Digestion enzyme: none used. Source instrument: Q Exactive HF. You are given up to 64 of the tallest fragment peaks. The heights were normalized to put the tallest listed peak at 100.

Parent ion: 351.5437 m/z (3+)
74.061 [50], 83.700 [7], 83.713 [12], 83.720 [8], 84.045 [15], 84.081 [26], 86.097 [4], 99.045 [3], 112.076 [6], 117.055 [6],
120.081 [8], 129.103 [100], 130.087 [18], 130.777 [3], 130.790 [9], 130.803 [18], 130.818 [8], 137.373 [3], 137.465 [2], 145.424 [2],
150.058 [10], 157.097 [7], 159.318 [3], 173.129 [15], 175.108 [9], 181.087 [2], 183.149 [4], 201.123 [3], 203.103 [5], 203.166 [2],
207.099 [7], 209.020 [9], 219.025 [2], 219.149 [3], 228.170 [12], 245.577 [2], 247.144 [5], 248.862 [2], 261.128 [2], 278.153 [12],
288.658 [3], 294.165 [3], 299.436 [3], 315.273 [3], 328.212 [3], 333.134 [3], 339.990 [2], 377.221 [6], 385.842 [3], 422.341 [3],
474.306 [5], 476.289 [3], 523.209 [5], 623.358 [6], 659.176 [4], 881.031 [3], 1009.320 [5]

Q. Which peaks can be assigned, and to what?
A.
- 74.06: a1
- 84.08: imm K-NH3
- 120.08: imm F
- 150.06: y1
- 175.11: a2
- 203.10: b2
- 261.13: y2-NH3
- 278.15: y2
- 377.22: y3
- 474.31: internal VKFV
- 476.29: y4
- 623.36: y5

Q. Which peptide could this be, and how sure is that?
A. TTVKFVVKM
Confidence: confident

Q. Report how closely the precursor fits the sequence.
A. Compared with the calculated m/z (351.5439), the error amounts to -0.7 ppm.

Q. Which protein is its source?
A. DNA topoisomerase 2-alpha (TOP2A, P11388), residues 964 to 972 (shared; other genes: 1).

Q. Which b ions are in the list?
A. b2.